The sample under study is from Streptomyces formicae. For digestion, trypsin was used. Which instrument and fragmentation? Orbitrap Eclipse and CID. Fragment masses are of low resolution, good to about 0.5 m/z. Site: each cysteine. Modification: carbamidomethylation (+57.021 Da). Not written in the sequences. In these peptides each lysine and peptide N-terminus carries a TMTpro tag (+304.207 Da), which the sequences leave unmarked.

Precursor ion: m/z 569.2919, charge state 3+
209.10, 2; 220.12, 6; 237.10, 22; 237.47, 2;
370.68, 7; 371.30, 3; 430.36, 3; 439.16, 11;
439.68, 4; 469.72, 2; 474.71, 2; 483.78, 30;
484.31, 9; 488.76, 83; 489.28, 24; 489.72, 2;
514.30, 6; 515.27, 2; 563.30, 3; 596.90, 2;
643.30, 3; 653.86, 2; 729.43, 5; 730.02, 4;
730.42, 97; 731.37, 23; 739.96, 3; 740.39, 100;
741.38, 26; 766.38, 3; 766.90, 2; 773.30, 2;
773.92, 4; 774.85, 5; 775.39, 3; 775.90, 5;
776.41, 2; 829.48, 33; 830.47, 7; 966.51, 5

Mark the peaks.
[(514.30, "y4"), (643.30, "y5"), (740.39, "y6"), (370.68, "y6^2"), (439.16, "y7^2"), (488.76, "y8^2"), (730.42, "b3"), (829.48, "b4"), (966.51, "b5"), (483.78, "b5^2"), (596.90, "b7^2"), (766.38, "b10^2"), (430.36, "y7-18^2"), (515.27, "y4 M+1"), (731.37, "b3 M+1"), (741.38, "y6 M+1"), (830.47, "b4 M+1")]

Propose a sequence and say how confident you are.
YFDVHPENPQR
Reliability: 99%

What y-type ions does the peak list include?
y4, y5, y6, y7 and y8.

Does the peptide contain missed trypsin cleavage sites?
No, none.

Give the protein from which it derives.
Putative YciO protein, TsaC/YrdC-like protein (KY5_0474, A0A291Q1M2), residues 4 to 14 (not unique: other genes encoding it, 1).